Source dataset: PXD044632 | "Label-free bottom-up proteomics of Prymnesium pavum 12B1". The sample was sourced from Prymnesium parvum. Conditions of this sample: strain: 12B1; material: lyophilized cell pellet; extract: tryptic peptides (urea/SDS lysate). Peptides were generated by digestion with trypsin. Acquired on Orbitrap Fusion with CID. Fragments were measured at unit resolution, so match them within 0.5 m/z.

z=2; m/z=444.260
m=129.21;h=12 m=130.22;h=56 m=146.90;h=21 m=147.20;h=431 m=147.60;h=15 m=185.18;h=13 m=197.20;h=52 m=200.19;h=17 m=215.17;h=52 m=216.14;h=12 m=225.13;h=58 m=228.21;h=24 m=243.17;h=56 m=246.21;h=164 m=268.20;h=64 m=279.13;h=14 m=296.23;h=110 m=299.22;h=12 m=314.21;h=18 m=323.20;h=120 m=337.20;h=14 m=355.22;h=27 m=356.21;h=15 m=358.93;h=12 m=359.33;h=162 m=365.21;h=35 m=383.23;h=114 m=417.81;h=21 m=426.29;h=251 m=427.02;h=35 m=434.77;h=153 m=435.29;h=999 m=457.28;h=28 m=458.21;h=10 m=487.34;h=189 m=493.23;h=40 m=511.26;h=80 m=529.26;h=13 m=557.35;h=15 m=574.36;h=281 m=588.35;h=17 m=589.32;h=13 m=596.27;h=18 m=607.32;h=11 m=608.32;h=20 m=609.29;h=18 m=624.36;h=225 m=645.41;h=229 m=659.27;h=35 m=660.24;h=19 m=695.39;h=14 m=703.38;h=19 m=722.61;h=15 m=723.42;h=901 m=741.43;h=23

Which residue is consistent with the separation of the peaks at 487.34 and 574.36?
Observed 87.02, residue mass 87.03, matched to serine (S).

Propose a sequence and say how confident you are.
ELASQIVK, firm, 99%

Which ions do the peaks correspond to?
130.22 -> y1-NH3; 147.20 -> y1; 215.17 -> a2; 225.13 -> b2-H2O; 228.21 -> y2-H2O; 243.17 -> b2; 246.21 -> y2; 296.23 -> b3-H2O; 323.20 -> y6^2+; 359.33 -> y3; 383.23 -> b4-H2O; 435.29 -> precursor-H2O^2+; 487.34 -> y4; 511.26 -> b5-H2O; 574.36 -> y5; 624.36 -> b6-H2O; 645.41 -> y6; 723.42 -> b7-H2O

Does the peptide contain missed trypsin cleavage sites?
Count: 0.

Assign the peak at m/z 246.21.
The signal at m/z 246.21 is annotated y2: the last 2 residues (VK), charge 1+.

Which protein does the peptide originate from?
RNA helicase (AB1Y20_002675, A0AB34JBV0), residues 109 to 116.